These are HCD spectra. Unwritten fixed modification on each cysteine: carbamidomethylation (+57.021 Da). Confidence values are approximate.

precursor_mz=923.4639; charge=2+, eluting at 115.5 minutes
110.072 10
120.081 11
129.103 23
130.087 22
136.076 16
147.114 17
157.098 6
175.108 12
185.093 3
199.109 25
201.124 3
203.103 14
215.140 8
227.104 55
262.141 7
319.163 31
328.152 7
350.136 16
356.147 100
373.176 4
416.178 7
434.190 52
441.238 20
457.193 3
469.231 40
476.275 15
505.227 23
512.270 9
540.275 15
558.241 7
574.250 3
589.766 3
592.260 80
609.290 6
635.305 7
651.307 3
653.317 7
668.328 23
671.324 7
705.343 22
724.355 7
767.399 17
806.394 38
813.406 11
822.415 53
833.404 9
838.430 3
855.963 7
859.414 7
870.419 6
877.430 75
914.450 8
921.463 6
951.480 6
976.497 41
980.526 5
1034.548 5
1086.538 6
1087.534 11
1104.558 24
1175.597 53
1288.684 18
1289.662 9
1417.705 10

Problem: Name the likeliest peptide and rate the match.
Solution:
1. TTPEEIAQVATISAN(+0.98)GDK | 99%

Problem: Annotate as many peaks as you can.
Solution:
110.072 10 unassigned
120.081 11 unassigned
129.103 23 y1-H2O
130.087 22 y1-NH3
136.076 16 unassigned
147.114 17 y1
157.098 6 unassigned
175.108 12 a2
185.093 3 b2-H2O
199.109 25 int(TP)
201.124 3 int(IS)
203.103 14 b2
215.140 8 int(TI)
227.104 55 int(PE)
262.141 7 y2
319.163 31 y3
328.152 7 int(TPE)
350.136 16 unassigned
356.147 100 int(PEE)
373.176 4 unassigned
416.178 7 y4-H2O
434.190 52 y4
441.238 20 unassigned
457.193 3 int(TPEE)
469.231 40 int(PEEI)
476.275 15 unassigned
505.227 23 y5
512.270 9 unassigned
540.275 15 unassigned
558.241 7 b5
574.250 3 y6-H2O
589.766 3 unassigned
592.260 80 y6
609.290 6 unassigned
635.305 7 unassigned
651.307 3 unassigned
653.317 7 b6-H2O
668.328 23 int(PEEIAQ)
671.324 7 b6
705.343 22 y7
724.355 7 b7-H2O
767.399 17 unassigned
806.394 38 y8
813.406 11 y16-H2O²⁺
822.415 53 y16²⁺
833.404 9 unassigned
838.430 3 unassigned
855.963 7 unassigned
859.414 7 y9-H2O
870.419 6 b8
877.430 75 y9
914.450 8 precursor-H2O²⁺
921.463 6 unassigned
951.480 6 b9-H2O
976.497 41 y10
980.526 5 unassigned
1034.548 5 unassigned
1086.538 6 y11-H2O
1087.534 11 y11-NH3
1104.558 24 y11
1175.597 53 y12
1288.684 18 y13
1289.662 9 unassigned
1417.705 10 unassigned

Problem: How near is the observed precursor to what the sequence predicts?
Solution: The mass error is +7.0 ppm, as the calculated m/z is 923.4575.

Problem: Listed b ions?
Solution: b2, b5, b6 and b8.